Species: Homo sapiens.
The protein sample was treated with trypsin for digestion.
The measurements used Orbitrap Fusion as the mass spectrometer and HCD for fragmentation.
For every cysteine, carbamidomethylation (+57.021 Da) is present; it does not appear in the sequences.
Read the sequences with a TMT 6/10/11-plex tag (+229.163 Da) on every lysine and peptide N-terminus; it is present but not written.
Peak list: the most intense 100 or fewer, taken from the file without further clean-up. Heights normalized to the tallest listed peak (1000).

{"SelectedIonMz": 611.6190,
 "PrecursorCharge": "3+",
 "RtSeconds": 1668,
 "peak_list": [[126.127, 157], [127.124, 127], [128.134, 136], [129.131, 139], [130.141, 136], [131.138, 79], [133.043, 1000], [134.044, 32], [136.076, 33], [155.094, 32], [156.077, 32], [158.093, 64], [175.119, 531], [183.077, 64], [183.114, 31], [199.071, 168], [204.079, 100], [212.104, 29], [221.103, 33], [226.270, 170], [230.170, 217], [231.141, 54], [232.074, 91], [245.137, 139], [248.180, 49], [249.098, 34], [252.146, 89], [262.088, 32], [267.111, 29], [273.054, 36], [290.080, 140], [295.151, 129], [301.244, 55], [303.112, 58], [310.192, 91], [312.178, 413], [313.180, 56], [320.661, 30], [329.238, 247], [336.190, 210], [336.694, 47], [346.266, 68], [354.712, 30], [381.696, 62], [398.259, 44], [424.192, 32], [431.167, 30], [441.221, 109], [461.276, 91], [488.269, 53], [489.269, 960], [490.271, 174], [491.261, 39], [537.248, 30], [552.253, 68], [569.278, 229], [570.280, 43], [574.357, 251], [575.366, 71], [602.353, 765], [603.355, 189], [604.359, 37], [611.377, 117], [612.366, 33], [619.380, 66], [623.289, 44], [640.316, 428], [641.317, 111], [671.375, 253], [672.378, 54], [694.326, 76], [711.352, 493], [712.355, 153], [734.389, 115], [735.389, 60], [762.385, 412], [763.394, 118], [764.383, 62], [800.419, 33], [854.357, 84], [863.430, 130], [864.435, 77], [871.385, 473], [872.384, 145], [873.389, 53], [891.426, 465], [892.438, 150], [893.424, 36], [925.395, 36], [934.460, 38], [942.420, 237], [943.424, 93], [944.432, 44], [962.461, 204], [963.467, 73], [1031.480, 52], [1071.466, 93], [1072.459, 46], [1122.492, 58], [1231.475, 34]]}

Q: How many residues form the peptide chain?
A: 13 amino acid residues.

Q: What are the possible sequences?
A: VCLCEACAAQEHR (secure)

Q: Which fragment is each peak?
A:
175.12: y1
312.18: y2
441.22: y3
569.28: y4
640.32: y5
320.66: y5 2+
711.35: y6
871.39: y7
942.42: y8
1071.47: y9
329.24: b1
489.27: b2
602.35: b3
762.39: b4
891.43: b5
962.46: b6
1122.49: b7
158.09: y1-NH3
295.15: y2-NH3
424.19: y3-NH3
552.25: y4-NH3
623.29: y5-NH3
694.33: y6-NH3
854.36: y7-NH3
925.40: y8-NH3
301.24: a1
461.28: a2
574.36: a3
734.39: a4
863.43: a5
204.08: int. AC-CO
232.07: int. AC
290.08: int. CE
303.11: int. ACA
431.17: int. CAAQ
133.04: immonium C(cam)
230.17: tag ion
126.13: reporter
127.12: reporter
128.13: reporter
129.13: reporter
130.14: reporter
131.14: reporter
134.04: immonium C(cam) M+1
313.18: y2 M+1
490.27: b2 M+1
570.28: y4 M+1
575.37: a3 M+1
603.36: b3 M+1
604.36: b3 M+2
641.32: y5 M+1
712.36: y6 M+1
735.39: a4 M+1
763.39: b4 M+1
864.44: a5 M+1
872.38: y7 M+1
873.39: y7 M+2
943.42: y8 M+1
944.43: y8 M+2
963.47: b6 M+1

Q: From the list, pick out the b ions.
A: b1, b2, b3, b4, b5, b6 and b7.